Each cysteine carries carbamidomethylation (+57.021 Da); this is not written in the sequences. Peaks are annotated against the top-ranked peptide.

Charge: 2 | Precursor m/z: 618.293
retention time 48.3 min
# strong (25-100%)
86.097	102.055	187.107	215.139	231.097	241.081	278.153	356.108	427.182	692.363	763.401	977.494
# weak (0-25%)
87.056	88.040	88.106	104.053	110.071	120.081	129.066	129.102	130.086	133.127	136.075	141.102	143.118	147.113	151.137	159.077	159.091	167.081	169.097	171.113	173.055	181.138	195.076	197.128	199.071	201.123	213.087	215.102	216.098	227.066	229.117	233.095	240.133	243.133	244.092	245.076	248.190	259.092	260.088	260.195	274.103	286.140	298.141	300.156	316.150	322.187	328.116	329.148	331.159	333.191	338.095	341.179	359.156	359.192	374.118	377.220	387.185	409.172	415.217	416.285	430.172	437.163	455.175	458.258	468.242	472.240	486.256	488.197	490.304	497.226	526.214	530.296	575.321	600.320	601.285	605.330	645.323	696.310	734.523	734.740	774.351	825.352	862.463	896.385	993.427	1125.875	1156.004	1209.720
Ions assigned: {"763.401": "y7", "86.097": "imm. L/I", "692.363": "y6", "356.108": "b3-18", "241.081": "b2-18", "977.494": "y9", "187.107": "internal DV-28", "231.097": "a2", "278.153": "y2", "102.055": "a1", "147.113": "y1", "862.463": "y8", "387.185": "internal ASDL", "259.092": "b2", "455.175": "b4-18", "377.220": "y3", "129.102": "y1-18", "605.330": "y5", "490.304": "y4", "374.118": "b3", "229.117": "internal DL", "130.086": "y1-17", "286.140": "internal DVA", "201.123": "internal DL-28", "245.076": "internal ED", "274.103": "internal ASD", "316.150": "internal SDL", "88.040": "imm. D", "104.053": "imm. M", "415.217": "internal SDLV", "215.102": "internal DV", "526.214": "b5-18", "159.077": "internal AS", "298.141": "internal SDL-18", "227.066": "internal ED-18", "171.113": "internal VA", "143.118": "internal VA-28"}
Best candidate: EEDVASDLVMK
Certainty: 0.99
Molecular formula: C51H86N12O21S; Explained intensity: 59%; Bond coverage: 9 of 10; Observed mass: 1234.571 Da; Residues whose order the peaks leave open: none

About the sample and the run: Material from Homo sapiens was analysed. Dynamic SILAC proteomics measured protein degradation rates in quiescent human primary fibroblasts that were wild type, ATG5 knockout or ATG7 knockout. Cells were labeled with heavy arginine and lysine for 0 to 6 days to compare basal autophagic flux between genotypes. Experimental condition: strain: HCA2-hTert; material: primary fibroblasts; genotype: wild type; treatment: heavy SILAC labeling (13C6 Arg, 13C6 Lys); time: 4 days of labeling; medium: SILAC MEM with 15% dialyzed FBS; setting: confluent quiescent culture; fraction: 2. Fragmentation technique: HCD.